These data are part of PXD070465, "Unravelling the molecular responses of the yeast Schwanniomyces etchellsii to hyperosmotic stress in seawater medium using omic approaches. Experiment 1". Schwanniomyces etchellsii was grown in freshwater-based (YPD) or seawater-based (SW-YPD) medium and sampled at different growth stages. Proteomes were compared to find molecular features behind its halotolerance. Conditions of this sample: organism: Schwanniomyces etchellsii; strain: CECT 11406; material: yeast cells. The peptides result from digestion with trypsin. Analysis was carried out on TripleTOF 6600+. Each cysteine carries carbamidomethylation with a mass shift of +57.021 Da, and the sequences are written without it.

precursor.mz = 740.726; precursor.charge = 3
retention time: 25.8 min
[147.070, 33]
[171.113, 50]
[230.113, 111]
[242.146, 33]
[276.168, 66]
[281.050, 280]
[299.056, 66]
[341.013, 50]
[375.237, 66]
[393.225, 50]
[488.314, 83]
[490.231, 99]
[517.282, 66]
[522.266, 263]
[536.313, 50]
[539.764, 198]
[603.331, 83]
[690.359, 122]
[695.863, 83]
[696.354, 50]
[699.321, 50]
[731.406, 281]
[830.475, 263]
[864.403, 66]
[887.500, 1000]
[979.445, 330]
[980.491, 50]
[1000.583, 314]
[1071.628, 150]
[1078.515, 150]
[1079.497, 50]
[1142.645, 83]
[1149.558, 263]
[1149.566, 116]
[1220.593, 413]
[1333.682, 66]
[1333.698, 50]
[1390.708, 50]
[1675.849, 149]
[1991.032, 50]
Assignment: HGVVEPASSDVAALGVQDLVTR (99%)
Mods: none
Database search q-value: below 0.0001
Neutral mass: 2219.156 Da
Stretches of unproven order: H1-V4, P6-A7, S8-D10, Q17-D18, T21-R22
Ion assignments:
- VA internal, 171.113
- y2, 276.168
- y3, 375.237
- b4, 393.225
- y4, 488.314
- b10^2, 490.231
- b5, 522.266
- y10^2, 536.313
- b11^2, 539.764
- b7, 690.359
- b15^2, 695.863
- y6, 731.406
- y7, 830.475
- y8, 887.500
- b10, 979.445
- y9, 1000.583
- y10, 1071.628
- b11, 1078.515
- y11, 1142.645
- b12, 1149.558
- b13, 1220.593
- b14, 1333.682
- b15, 1390.708